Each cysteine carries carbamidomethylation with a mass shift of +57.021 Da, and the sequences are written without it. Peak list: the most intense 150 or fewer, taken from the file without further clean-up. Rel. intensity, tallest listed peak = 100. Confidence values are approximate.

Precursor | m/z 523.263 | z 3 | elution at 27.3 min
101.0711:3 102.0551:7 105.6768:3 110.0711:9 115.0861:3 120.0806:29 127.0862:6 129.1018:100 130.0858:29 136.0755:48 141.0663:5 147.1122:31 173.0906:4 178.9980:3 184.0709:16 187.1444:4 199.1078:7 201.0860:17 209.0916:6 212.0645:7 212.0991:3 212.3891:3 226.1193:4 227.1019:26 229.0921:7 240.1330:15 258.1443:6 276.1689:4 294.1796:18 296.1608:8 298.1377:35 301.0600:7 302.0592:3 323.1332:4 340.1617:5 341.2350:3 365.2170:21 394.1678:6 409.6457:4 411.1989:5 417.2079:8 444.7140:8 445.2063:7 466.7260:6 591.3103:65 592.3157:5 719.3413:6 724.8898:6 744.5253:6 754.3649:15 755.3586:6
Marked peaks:
y1-18 129.1018
y5 591.3103
imm(Y) 136.0755
int. PEA 298.1377
y1 147.1122
imm(F) 120.0806
y1-17 130.0858
int. PE 227.1019
y3 365.2170
y2 294.1796
int. AE 201.0860
int. EK-18 240.1330
y5^2+ 296.1608
int. PEAF 445.2063
b2 229.0921
imm(E) 102.0551
b2-17 212.0645
int. PE-28 199.1078
int. PE-18 209.0916
int. EK 258.1443
y5 iso1 592.3157
b4-17 411.1989
b3-17 340.1617
y2-18 276.1689
int. AE-28 173.0906
Sequences that fit:
- NNKAEEKYPEAFK | 0.99
Modified residues: none | Elemental formula: C70H106N18O23 | Monoisotopic mass: 1566.7678 Da | Matched intensity: 77% | Observed mass: 1566.767 Da | Order not shown by the fragments: K3-Y8, P9-E10

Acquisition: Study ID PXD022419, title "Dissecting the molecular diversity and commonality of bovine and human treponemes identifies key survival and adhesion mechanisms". Recorded for this sample: material: cell pellet. The proteins were cleaved with trypsin. The spectra were recorded on Q Exactive.